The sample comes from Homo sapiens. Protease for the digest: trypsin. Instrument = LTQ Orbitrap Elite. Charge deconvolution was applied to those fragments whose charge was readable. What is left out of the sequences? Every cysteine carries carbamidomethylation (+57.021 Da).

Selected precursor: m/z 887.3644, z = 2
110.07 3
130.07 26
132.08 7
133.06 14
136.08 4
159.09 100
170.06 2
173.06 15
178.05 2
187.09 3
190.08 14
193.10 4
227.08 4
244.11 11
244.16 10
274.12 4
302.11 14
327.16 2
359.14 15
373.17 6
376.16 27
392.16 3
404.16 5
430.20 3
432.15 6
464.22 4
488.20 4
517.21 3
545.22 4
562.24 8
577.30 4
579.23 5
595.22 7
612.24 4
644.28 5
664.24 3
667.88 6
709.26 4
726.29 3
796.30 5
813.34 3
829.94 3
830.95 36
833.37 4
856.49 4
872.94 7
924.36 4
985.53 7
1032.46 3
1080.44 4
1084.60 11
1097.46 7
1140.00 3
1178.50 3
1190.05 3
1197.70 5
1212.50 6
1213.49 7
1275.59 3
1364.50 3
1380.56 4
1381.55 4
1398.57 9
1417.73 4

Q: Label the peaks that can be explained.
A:
- 133.06: y1
- 190.08: y2
- 376.16: y3
- 562.24: y4
- 833.37: y7
- 612.24: b6
- 726.29: b7
- 1097.46: b11
- 1212.50: b12
- 1398.57: b13
- 173.06: y2-NH3
- 359.14: y3-NH3
- 545.22: y4-NH3
- 432.15: b5-NH3
- 595.22: b6-NH3
- 709.26: b7-NH3
- 796.30: b8-NH3
- 924.36: b9-NH3
- 1080.44: b11-NH3
- 1380.56: b13-H2O
- 1381.55: b13-NH3
- 193.10: a2
- 244.11: int WG
- 274.12: int DW-CO
- 302.11: int DW
- 373.17: int WW
- 392.16: int NYN
- 488.20: int DWW
- 136.08: Y immonium
- 159.09: W immonium

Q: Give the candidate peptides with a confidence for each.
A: GYGGNYNSQGVDWWGN
Certainty: 99%

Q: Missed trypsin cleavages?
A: Count: 0.

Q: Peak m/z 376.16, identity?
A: The ion observed at m/z 376.16 is y3. It represents the last 3 residues (WGN), charge 1+.

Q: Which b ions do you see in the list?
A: b6, b7, b11, b12 and b13.